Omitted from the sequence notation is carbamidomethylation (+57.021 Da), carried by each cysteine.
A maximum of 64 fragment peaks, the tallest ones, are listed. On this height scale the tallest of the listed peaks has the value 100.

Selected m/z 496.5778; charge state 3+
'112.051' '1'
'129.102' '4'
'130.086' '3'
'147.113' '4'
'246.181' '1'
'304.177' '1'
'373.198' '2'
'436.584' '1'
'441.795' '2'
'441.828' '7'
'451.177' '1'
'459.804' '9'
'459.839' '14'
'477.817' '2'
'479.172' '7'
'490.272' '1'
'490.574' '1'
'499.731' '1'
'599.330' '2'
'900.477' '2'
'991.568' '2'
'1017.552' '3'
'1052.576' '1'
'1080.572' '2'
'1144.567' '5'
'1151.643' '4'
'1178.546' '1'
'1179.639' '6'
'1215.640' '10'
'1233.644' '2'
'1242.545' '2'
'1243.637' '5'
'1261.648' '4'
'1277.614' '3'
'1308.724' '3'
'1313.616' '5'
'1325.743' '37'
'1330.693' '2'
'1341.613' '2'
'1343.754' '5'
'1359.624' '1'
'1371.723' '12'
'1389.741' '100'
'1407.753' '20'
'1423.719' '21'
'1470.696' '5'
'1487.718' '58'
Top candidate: RFS[Phospho]ANSVRPM[Oxidation]VK
Estimated probability: 85%
Alternatives: RFSANS[Phospho]VRPM[Oxidation]VK (prob. 5%)
Too few site-determining ions to place the modification firmly.
PTMs: phosphorylation on S3 and oxidation on M10; Theoretical neutral mass: 1486.7116 Da; Intensity explained: 28%; Bond coverage: 5 of 11; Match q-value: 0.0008; Source protein: calcium/calmodulin-dependent protein kinase (A0A913XE70); Organism: Exaiptasia diaphana; Residues whose order the peaks leave open: R1-F2, A4-R8, P9-M10
Peak identities under the best match: precursor = 1487.718; b11-98 = 1243.637; b10-98 = 1144.567; y11-18 = 1313.616; y1-18 = 129.102; y1 = 147.113; y9 = 1017.552; b11-64 = 1277.614; y1-17 = 130.086; y11-98 = 1233.644; b11 = 1341.613; b3-98 = 373.198; b10 = 1242.545; b8-98 = 900.477; b10-64 = 1178.546; y4 = 490.272; b2 = 304.177; b8^2+ = 499.731; precursor-18^3+ = 490.574; y2 = 246.181

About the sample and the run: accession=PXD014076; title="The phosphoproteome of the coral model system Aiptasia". The sample was taken from Exaiptasia diaphana. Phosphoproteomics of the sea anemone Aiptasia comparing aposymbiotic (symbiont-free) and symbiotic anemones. The sample: material: whole anemones; extract: TiO2 phosphopeptide enrichment after high pH fractionation. Enzymatic digestion was performed using trypsin. Note that fragments of known charge are reported as if singly charged.